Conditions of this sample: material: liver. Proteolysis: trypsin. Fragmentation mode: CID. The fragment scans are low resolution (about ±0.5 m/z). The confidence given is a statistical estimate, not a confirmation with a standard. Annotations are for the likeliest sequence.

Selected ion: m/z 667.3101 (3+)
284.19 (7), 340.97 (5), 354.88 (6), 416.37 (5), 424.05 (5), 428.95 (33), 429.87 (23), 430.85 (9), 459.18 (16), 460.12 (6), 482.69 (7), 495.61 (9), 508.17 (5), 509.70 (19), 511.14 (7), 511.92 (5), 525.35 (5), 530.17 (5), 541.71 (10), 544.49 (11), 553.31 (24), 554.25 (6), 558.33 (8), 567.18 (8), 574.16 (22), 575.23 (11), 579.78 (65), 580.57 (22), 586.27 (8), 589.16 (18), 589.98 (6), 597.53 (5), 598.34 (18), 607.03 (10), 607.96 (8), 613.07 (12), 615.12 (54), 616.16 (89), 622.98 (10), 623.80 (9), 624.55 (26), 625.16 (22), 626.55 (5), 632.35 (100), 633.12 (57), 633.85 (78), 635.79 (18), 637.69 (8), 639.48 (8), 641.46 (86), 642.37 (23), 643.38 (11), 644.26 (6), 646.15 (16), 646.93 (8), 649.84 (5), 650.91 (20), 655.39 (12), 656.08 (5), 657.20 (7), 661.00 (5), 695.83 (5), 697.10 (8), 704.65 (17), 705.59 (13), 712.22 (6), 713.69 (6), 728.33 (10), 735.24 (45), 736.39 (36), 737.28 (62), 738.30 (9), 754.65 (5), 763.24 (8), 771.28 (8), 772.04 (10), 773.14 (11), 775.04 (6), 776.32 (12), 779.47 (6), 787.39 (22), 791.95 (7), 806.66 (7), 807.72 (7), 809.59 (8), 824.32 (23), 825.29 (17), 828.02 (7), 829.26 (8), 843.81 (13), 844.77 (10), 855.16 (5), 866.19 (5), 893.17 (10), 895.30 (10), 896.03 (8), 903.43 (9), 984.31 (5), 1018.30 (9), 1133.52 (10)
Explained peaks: 459.18: y5, 460.12: y5 iso1, 509.70: b8++, 553.31: b9++, 574.16: y6, 575.23: y6 iso1, 579.78: b10-H2O++, 589.16: b5-H2O or b10++, 607.03: b5, 632.35: b11++, 735.24: b6, 737.28: y7, 738.30: y7 iso1, 771.28: b13++, 824.32: y8, 895.30: y9, 903.43: y17++, 1018.30: b8
Possible sequences: {"(cam)-HDPSLQPWSASYDPGSAK": "70%", "H(cam)DPSLQPWSASYDPGSAK": "15%"}